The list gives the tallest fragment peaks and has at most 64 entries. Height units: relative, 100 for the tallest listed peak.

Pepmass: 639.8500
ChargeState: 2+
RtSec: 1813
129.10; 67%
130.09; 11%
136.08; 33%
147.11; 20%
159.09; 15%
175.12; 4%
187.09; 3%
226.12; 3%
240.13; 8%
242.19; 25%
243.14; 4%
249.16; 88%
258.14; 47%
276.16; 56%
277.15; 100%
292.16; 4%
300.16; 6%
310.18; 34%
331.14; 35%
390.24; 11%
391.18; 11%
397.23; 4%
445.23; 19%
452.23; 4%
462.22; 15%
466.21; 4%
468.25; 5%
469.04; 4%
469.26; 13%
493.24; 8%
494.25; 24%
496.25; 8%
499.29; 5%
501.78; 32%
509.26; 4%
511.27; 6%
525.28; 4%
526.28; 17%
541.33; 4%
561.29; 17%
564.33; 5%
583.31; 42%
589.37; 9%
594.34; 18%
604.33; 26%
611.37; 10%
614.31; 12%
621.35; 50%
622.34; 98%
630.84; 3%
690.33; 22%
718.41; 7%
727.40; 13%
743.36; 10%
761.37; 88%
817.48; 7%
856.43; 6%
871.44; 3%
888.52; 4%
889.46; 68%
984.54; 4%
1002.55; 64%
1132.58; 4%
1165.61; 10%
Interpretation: IYLKAEVADEK
Probability correct: 99%
Monoisotopic mass: 1277.6867 Da
Error: -1.0 ppm
Share of listed intensity explained: 66%
Backbone bonds with an ion: 10 of 10
From protein: Protein kinase C alpha type (PRKCA, P17252)
Residues: 162-172
Protein's organism: Homo sapiens
Stretches of unproven order: none
Interpreted peaks: 147.11 (y1+ +K), 276.16 (y2+ +E), 391.18 (y3+ +D), 462.22 (y4+ +A), 561.29 (y5+ +V), 690.33 (y6+ +E), 761.37 (y7+ +A), 889.46 (y8+ +K), 445.23 (y8++), 1002.55 (y9+ +L), 501.78 (y9++), 1165.61 (y10+ +Y), 583.31 (y10++), 277.15 (b2+ +IY), 390.24 (b3+ +L), 589.37 (b5+ +KA), 718.41 (b6+ +E), 817.48 (b7+ +V), 888.52 (b8+ +A), 1132.58 (b10+ +DE), 129.10 (y1-H2O+), 130.09 (y1-NH3+), 258.14 (y2-H2O+), 743.36 (y7-H2O+), 984.54 (y9-H2O+), 249.16 (a2+), 630.84 (precursor-H2O++), 242.19 (int. LK), 300.16 (int. AEV), 136.08 (imm(Y))

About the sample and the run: The material is from Homo sapiens. Protein digestion was performed with trypsin. The fragmentation method was HCD.